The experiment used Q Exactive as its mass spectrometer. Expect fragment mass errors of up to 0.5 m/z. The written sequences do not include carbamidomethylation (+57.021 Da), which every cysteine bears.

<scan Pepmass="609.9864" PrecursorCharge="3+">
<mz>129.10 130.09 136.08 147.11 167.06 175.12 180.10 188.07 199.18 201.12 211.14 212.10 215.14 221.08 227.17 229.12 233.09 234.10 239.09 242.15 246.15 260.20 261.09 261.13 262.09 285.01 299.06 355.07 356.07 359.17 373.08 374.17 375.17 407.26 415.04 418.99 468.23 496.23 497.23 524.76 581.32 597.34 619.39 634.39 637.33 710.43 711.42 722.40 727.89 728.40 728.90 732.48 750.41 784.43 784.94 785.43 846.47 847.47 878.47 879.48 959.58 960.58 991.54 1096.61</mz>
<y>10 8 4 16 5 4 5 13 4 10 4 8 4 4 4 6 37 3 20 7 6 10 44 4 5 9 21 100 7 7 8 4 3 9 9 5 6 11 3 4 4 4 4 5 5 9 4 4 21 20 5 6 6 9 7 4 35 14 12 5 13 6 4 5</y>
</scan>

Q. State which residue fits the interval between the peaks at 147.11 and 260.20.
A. A difference of 113.09 is observed; it matches leucine or isoleucine (L/I), residue mass 113.08.

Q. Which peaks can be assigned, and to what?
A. [(728.40, "b12++"), (147.11, "y1"), (878.47, "b7"), (496.23, "b8++"), (260.20, "y2"), (129.10, "y1-H2O"), (407.26, "y10+++"), (879.48, "b7 iso1"), (722.40, "b6"), (524.76, "b9++"), (991.54, "b8")]

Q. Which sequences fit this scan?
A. (ac)-AQEAS(ph)LRIGLT(ph)LLIK (confident)

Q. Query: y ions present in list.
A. y1, y2 and y10.

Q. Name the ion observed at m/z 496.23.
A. m/z 496.23 corresponds to b8++, i.e. the first 8 residues (AQEASLRI), charge 2+.

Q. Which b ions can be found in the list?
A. b6, b7, b8, b9 and b12.